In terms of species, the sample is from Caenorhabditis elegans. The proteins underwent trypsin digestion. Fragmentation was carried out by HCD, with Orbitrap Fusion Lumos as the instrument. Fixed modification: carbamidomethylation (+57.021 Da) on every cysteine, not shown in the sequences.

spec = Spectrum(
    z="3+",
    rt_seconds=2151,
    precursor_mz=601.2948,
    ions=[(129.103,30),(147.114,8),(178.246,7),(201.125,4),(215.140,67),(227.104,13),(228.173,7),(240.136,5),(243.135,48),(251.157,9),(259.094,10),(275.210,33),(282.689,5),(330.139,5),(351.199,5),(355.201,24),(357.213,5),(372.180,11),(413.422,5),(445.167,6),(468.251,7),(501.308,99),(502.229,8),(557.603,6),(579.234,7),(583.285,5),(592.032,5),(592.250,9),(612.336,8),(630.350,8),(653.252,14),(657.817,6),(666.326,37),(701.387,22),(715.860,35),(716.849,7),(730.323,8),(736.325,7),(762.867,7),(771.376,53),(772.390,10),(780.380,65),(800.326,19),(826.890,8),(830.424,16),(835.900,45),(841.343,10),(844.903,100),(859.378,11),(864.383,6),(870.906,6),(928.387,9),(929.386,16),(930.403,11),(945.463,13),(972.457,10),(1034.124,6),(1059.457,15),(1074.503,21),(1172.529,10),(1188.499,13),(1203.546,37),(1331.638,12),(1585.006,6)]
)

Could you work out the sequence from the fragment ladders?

With m/z 601.2948 and charge 3+, the precursor has a neutral mass of 1800.863 Da.

y-ion series, C-terminus onward, starting at 19.018 (water plus a proton):
y1 147.114: +128.096 = K
y2 275.210: +128.096 = K
y4 501.308: +226.098 = a gap that could be E + P
y5 630.350: +129.042 = E
y6 701.387: +71.037 = A
y7 830.424: +129.037 = E
y8 945.463: +115.039 = D
y9 1074.503: +129.040 = E
y10 1203.546: +129.043 = E
y11 1331.638: +128.092 = K
Remaining mass between the last y ion and MH+: 470.23 = a gap (residues unknown)

Start at 1.007 (a proton) and follow the b series from the N-terminus:
b2 243.135: +242.128 = a gap that could be E + L/I, or K + N
b3 372.180: +129.045 = E
b 972.457: +600.277 = a gap (residues unknown)

From b 372.180, y 1331.638 and the neutral mass: 99.06 = V

Reading, N- to C-terminus: [242.128 Da]EVKEEDEAE[226.098 Da]KK (unresolved stretches are given as masses).

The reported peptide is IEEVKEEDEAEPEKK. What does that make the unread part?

242.128 = IE (calculated 242.127)
226.098 = PE (calculated 226.095)
Whole peptide: calculated 1800.863 Da, measured 1800.863.

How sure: secure, 99%
Explained peaks: 844.90: y14²⁺, 501.31: y4, 215.14: a2, 780.38: y13²⁺, 771.38: y13-H2O²⁺, 243.14: b2, 835.90: y14-H2O²⁺, 666.33: y11²⁺, 1203.55: y10, 715.86: y12²⁺, 275.21: y2, 129.10: y1-H2O, 355.20: internal PEK, 701.39: y6, 1074.50: y9, 830.42: y7, 227.10: internal EP, 945.46: y8, 1331.64: y11, 372.18: b3, 972.46: b8, 259.09: internal EE, 251.16: y4²⁺, 630.35: y5, 147.11: y1, 612.34: y5-H2O, 228.17: internal VK, 657.82: y11-NH3²⁺, 351.20: y6²⁺, 357.21: internal EVK